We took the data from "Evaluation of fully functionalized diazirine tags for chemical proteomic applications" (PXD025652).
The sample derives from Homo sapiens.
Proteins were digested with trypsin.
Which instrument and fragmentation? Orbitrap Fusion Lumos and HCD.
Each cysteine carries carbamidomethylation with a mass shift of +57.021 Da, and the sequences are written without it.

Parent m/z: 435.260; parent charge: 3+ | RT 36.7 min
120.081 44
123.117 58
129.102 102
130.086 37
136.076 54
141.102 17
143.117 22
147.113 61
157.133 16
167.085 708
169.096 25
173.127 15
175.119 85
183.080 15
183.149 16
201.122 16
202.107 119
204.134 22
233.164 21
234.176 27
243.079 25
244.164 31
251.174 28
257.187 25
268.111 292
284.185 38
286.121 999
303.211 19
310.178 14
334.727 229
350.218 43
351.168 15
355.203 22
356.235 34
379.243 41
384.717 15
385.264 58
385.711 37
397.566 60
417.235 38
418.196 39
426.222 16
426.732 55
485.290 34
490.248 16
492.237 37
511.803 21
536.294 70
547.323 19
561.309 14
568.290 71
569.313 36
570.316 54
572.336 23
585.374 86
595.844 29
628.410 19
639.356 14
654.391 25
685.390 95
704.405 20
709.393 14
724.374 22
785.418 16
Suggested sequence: LPALTVHVTQPK (very likely)
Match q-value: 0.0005; Protein match: Prosaposin (PSAP, P07602)
Ions assigned:
129.102,y1-H2O
147.113,y1
397.566,y11+++
130.086,y1-NH3
244.164,y2
595.844,y11++
572.336,y5
355.203,y6++
511.803,y9++
547.323,y10++
183.149,a2
709.393,y6